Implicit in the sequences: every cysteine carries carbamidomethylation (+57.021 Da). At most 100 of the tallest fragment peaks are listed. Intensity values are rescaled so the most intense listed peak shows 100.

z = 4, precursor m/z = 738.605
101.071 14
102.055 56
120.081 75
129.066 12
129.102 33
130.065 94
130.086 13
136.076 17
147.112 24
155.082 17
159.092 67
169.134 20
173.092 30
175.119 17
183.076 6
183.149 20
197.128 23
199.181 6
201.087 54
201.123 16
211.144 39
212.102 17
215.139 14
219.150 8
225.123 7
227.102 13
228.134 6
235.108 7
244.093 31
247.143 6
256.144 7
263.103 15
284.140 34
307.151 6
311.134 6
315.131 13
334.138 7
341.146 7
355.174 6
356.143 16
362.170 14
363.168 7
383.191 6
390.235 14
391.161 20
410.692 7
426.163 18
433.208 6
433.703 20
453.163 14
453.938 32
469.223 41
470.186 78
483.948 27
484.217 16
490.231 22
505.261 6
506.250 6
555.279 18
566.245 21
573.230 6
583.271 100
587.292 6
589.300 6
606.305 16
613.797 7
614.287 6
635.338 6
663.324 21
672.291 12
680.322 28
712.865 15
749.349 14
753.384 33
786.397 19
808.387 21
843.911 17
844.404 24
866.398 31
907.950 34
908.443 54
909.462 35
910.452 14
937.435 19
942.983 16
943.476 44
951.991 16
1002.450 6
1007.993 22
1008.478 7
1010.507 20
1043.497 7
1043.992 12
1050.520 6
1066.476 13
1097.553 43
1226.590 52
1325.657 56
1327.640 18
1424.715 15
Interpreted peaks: y1 at 147.112, y3 at 390.235, y4 at 505.261, y5 at 606.305, y6 at 753.384, y8 at 909.462, y9 at 1010.507, y10 at 1097.553, y11 at 1226.590, y11^2+ at 613.797, y12 at 1325.657, y12^2+ at 663.324, y13 at 1424.715, y13^2+ at 712.865, y14^2+ at 786.397, y15^2+ at 843.911, y17^2+ at 907.950, y18^2+ at 943.476, y19^2+ at 1007.993, y20^2+ at 1043.497, b2 at 212.102, b3 at 341.146, b4 at 470.186, b5 at 583.271, b6 at 680.322, b7 at 866.398, b8 at 937.435, b9 at 1066.476, y1-18 at 129.102, y1-17 at 130.086, b4-17 at 453.163, b5-17 at 566.245, a5 at 555.279, internal AG-28 at 101.071, internal AG at 129.066, internal AE-28 at 173.092, internal AE-18 at 183.076, internal IP-28 at 183.149, internal AE at 201.087, internal IP at 211.144, internal FV-28 at 219.150, internal PE at 227.102, internal DF-28 at 235.108, internal GAD at 244.093, internal FV at 247.143, internal PW-28 at 256.144, internal DF at 263.103, internal PW at 284.140, internal AGAD at 315.131, internal ADF at 334.138, internal PWA at 355.174, internal PEE at 356.143, internal DFV at 362.170, internal GADF at 391.161, internal ADFV at 433.208, internal PWAE at 484.217, immonium E at 102.055, immonium F at 120.081, immonium W at 159.092, y17^2+ M+1 at 908.443, y20^2+ M+1 at 1043.992
Putative peptide: NPEEIPWAEAGADFVVESTGVFTDKDK, 0.98
PTMs: none
Elemental formula: C132H195N31O46
Explained intensity: 71%
Bonds covered: 22 of 26
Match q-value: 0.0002
Measured neutral mass: 2950.391 Da

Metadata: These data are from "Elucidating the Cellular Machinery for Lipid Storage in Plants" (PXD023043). Source organism: Nicotiana benthamiana. Sample details: material: leaf GFP affinity capture eluate; extract: GFP-Trap pull-down, in-gel trypsin digest. Protease: trypsin. The experiment used Q Exactive as its mass spectrometer.